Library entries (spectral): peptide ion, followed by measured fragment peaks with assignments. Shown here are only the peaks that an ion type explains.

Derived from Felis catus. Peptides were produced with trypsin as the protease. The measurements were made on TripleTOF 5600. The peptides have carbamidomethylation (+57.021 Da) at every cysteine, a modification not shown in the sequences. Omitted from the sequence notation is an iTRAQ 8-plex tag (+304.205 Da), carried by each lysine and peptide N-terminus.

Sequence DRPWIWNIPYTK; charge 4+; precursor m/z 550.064
[136.08, 49] Imm-Y
[159.09, 50] Imm-W
[305.21, 19] cleaved tag
[420.24, 14] b_1
[451.31, 100] y_1
[552.36, 37] y_2
[794.48, 13] y_4-H2O
[812.49, 27] y_4
[859.48, 25] b_4
[944.57, 39] a_5
[972.55, 14] b_5
[1272.68, 23] b_7
[1385.77, 17] b_8
Est. probability: 0.99

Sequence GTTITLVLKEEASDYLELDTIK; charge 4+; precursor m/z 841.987
[136.08, 45] Imm-Y
[215.14, 16] internal TI
[305.21, 15] cleaved tag
[451.31, 100] y_1
[546.31, 11] b_3-H2O
[564.33, 20] b_3
[564.39, 41] y_2
[665.45, 23] y_3
[677.42, 17] b_4
[760.46, 13] b_5-H2O
[762.47, 10] y_4-H2O
[778.46, 27] b_5
[780.47, 24] y_4
[833.02, 12] b_10++
[873.53, 13] b_6-H2O
[891.55, 28] b_6
[893.56, 15] y_5
[897.56, 9] b_11++
[990.61, 24] b_7
[1022.59, 7] y_6
[1034.08, 14] b_14++
[1103.70, 14] b_8
[1865.10, 12] b_12
[2067.20, 27] b_14
[2202.26, 9] a_15
[2230.27, 19] b_15
Est. probability: 0.99

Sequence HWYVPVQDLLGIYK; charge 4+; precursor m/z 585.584
[110.07, 81] Imm-H
[136.08, 90] Imm-Y
[159.09, 70] Imm-W
[305.21, 37] cleaved tag
[414.28, 20] a_1
[442.27, 63] b_1
[445.74, 43] b_4++
[451.31, 100] y_1
[614.38, 71] y_2
[665.34, 59] b_8++
[716.43, 23] y_10-H2O++
[784.50, 33] y_4
[791.42, 31] b_3
[862.49, 34] a_4
[890.48, 91] b_4
[1086.59, 44] b_6
[1235.70, 33] y_8-H2O
[1442.76, 22] b_9
Est. probability: 0.90

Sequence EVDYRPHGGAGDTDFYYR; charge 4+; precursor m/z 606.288
[110.07, 23] Imm-H
[136.08, 61] Imm-Y
[175.12, 31] y_1
[217.08, 10] internal DT
[305.21, 17] cleaved tag
[321.16, 27] y_2-NH3
[338.18, 32] y_2
[434.25, 49] b_1
[501.24, 65] y_3
[532.79, 12] b_6++
[533.33, 15] b_2
[554.29, 11] internal YRPH
[648.32, 100] y_4
[648.35, 59] b_3
[763.34, 36] y_5
[864.38, 25] y_6
[1315.67, 17] b_9
Est. probability: 0.99